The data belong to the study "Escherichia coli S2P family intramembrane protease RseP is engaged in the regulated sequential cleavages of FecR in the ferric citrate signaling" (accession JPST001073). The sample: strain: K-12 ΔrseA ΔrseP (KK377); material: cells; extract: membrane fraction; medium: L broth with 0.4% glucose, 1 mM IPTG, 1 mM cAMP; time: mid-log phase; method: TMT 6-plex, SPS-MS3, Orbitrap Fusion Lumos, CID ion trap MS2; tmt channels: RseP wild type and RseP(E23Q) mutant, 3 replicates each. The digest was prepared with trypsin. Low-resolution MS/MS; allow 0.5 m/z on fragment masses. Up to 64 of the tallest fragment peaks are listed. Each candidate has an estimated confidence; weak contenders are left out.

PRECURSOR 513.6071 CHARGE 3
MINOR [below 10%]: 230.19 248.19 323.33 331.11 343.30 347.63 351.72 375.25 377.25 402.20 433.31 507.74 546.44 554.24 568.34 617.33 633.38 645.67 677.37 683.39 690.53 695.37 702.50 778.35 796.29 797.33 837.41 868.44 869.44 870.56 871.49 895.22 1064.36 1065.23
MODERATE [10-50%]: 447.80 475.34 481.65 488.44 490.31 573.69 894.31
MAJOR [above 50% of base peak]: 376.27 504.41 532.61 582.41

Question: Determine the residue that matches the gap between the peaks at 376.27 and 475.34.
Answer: gap=99.07; residue=valine (V); residue mass=99.07

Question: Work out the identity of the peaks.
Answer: 376.27 (y1) | 377.25 (y1 M+1) | 447.80 (b6^2+) | 475.34 (y2) | 504.41 (b7^2+) | 507.74 (precursor-H2O^3+) | 532.61 (y3 or b8^2+) | 573.69 (b9-H2O^2+) | 582.41 (b9^2+) | 702.50 (y5) | 837.41 (b5) | 894.31 (b6) | 895.22 (b6 M+1) | 1064.36 (b8) | 1065.23 (b8 M+1)

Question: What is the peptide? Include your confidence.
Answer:
  (+229.16)-NGM(+15.99)EC(+57.02)GIGVK(+229.16) 99%

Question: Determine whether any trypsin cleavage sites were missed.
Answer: None.

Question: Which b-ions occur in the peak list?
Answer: b5, b6, b7, b8 and b9.

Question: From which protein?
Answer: Translation initiation factor IF-2 (infB, P0A706), residues 857 to 866.

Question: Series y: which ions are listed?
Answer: y1, y2 and y5.